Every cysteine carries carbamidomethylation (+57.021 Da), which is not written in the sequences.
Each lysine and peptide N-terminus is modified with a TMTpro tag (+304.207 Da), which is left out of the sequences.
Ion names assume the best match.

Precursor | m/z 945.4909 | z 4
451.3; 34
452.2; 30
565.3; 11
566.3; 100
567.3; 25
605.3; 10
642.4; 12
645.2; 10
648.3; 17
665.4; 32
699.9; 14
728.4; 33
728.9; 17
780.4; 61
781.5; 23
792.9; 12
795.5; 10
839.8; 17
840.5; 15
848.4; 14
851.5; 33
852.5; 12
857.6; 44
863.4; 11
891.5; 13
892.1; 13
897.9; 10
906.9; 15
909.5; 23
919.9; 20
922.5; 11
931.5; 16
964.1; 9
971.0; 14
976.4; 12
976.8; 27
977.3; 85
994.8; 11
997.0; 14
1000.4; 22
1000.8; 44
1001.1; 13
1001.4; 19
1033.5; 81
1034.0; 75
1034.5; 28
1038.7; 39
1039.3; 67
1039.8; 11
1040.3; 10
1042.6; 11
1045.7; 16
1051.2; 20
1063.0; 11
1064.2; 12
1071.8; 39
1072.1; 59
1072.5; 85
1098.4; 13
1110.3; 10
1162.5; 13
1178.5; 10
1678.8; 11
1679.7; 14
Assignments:
| m/z | ion |
|---|---|
| 451.3 | y1 |
| 566.3 | y2 |
| 567.3 | y2 M+1 |
| 665.4 | y3 |
| 728.4 | y8^2+ |
| 780.4 | y4 |
| 781.5 | y4 M+1 |
| 792.9 | y9^2+ |
| 795.5 | b4 |
| 839.8 | b12^2+ |
| 851.5 | y5 |
| 852.5 | y5 M+1 |
| 857.6 | y10^2+ |
| 891.5 | b5-H2O |
| 906.9 | y11^2+ |
| 909.5 | b5 |
| 919.9 | b13^2+ |
| 971.0 | y12^2+ |
| 1033.5 | b15^2+ |
| 1051.2 | y13^2+ |
| 1162.5 | b17^2+ |
| 1178.5 | b8 |
| 1678.8 | b12 |
| 1679.7 | b12 M+1 |
Leading candidate: FPVFNPATEEELCQVEEGDKADVDK
Chance of being right: 0.99
Mods: only the fixed ones
Mass error: +3.1 ppm
Bonds covered: 14 of 24
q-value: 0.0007
Precursor neutral mass: 3777.934 Da

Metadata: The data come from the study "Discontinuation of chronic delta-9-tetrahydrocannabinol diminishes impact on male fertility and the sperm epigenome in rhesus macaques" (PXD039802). organism=Macaca mulatta. Recorded for this sample: run type: fraction series; material: seminal fluid; mixed conditions: pre-THC, moderate THC, heavy THC and post-discontinuation samples plus pooled reference. Peptides were produced with trypsin as the protease. Recorded on Orbitrap Fusion. Fragment m/z values are accurate only to about 0.5.